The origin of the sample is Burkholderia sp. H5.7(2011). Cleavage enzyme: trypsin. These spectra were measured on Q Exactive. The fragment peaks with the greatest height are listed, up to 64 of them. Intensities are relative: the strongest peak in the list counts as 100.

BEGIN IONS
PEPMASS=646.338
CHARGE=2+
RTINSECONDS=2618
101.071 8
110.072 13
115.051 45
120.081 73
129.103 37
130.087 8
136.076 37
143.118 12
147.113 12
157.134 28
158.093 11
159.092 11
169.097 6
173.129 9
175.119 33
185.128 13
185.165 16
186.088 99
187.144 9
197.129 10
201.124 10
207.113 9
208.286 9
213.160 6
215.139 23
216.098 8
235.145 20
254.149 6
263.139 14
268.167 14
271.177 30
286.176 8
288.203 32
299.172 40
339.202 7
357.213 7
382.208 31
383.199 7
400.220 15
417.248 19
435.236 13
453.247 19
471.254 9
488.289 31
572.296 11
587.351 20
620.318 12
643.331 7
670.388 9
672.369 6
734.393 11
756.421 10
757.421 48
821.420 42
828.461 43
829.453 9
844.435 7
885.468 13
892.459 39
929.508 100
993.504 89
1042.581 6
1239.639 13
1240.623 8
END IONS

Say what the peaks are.
175.12 [y1], 288.20 [y2], 417.25 [y3], 488.29 [y4], 587.35 [y5], 734.39 [y6], 821.42 [y7], 892.46 [y8], 993.50 [y9], 115.05 [b1], 186.09 [b2], 299.17 [b3], 400.22 [b4], 471.25 [b5], 670.39 [y6-CH4SO], 757.42 [y7-CH4SO], 828.46 [y8-CH4SO], 929.51 [y9-CH4SO], 382.21 [b4-H2O], 453.25 [b5-H2O], 158.09 [a2], 271.18 [a3], 157.13 [AI-CO internal], 185.13 [AI internal], 187.14 [IT-CO internal], 197.13 [IT-H2O internal], 215.14 [IT internal], 268.17 [AIT-H2O internal], 286.18 [AIT internal], 357.21 [AITA internal]

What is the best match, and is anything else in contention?
[Carbamyl]-AAITASM[Oxidation]VAELR (prob. 90%)

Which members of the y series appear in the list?
y1, y2, y3, y4, y5, y6, y7, y8 and y9.

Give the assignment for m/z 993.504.
At m/z 993.504 the ion is y9, which denotes the last 9 residues (TASMVAELR), charge 1+.